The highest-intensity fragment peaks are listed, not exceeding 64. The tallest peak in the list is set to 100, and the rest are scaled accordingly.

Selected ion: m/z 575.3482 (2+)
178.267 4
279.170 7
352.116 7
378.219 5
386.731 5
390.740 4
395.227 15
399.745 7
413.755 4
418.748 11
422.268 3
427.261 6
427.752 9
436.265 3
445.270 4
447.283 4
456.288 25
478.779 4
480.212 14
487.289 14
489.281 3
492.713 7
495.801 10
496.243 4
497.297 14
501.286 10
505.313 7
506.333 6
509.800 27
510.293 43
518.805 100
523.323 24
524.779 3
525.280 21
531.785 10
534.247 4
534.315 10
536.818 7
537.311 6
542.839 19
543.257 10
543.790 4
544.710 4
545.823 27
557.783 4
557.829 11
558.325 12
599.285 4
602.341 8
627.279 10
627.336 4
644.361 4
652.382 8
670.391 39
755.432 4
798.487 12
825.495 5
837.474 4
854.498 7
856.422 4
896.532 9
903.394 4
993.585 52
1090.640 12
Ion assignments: y_2 +FL at 279.170; y_4 +KV at 506.333; y_6 +YR at 825.495; y_7 +A at 896.532; y_8 +P at 993.585; y_8^2 at 497.297; b_5 at 644.361; b_6^2 +K at 386.731; b_7^2 +V at 436.265; b_8^2 +F at 509.800; b_5-NH3 at 627.336; b_6-NH3 at 755.432; b_6-NH3^2 at 378.219; b_7-NH3 at 854.498; b_7-H2O^2 at 427.261; b_7-NH3^2 at 427.752; b_8-NH3^2 at 501.286
What it could be:
  RPAYRKVFL (prob. 0.99)
Modifications: none; Mass error: -0.0 ppm; Matched intensity: 23%; Precursor neutral mass: 1148.682 Da

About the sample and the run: The sample was prepared from Homo sapiens. Conditions of this sample: extract: HLA ligand immunoaffinity purification; method: Orbitrap Fusion Lumos DDA. Undigested sample; no protease applied. The spectra were recorded with CID fragmentation.